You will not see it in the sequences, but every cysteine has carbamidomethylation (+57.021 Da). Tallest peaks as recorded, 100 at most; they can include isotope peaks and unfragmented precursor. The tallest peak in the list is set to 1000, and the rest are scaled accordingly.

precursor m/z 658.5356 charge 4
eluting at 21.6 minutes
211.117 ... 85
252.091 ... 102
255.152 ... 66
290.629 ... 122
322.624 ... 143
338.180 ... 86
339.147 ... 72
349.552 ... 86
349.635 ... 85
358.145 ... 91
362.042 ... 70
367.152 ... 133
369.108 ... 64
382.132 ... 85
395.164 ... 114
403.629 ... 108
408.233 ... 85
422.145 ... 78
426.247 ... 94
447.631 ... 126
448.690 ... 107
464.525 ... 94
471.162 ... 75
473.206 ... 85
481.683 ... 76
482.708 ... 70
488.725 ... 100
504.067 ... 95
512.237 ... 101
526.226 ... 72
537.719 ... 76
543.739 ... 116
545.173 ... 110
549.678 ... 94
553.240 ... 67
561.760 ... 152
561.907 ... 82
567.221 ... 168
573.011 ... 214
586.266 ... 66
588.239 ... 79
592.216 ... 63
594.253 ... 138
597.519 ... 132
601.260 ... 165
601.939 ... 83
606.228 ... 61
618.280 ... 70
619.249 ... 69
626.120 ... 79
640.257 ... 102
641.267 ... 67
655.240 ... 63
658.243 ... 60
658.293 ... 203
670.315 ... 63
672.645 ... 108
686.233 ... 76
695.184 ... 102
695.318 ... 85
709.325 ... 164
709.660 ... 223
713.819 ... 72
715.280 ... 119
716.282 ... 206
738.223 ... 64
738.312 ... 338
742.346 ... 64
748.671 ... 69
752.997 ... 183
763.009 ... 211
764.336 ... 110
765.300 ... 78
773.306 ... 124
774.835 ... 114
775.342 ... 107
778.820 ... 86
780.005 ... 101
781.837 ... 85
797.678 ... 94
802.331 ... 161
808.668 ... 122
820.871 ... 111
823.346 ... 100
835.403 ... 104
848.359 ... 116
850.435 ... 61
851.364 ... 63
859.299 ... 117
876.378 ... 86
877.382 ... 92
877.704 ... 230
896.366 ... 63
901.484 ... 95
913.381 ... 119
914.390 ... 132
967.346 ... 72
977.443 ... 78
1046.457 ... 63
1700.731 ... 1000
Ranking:
- EDTCARPTPGAGAQIETNPGNCYK with an aluminium ion in place of three protons (+23.958 Da) (unlocalised)	0.40
Measured neutral mass: 2630.113 Da
Fragment ions:
* 1700.73 = y16
* 738.31 = y6
* 877.70 = precursor+++
* 709.66 = y20+++ isotope
* 567.22 = y4-NH3
* 601.26 = y10-H2O++
* 709.33 = y20+++
* 802.33 = y15++
* 367.15 = b6++
* 914.39 = b8-H2O isotope
* 715.28 = b6-H2O
* 913.38 = b8-H2O
* 358.15 = b6-H2O++
* 765.30 = y14-NH3++
* 592.22 = int PGNCY

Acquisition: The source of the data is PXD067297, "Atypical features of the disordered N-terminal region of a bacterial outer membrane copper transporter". Sample organism: Caulobacter vibrioides NA1000. Protease for the digest: trypsin. The instrument was timsTOF Pro.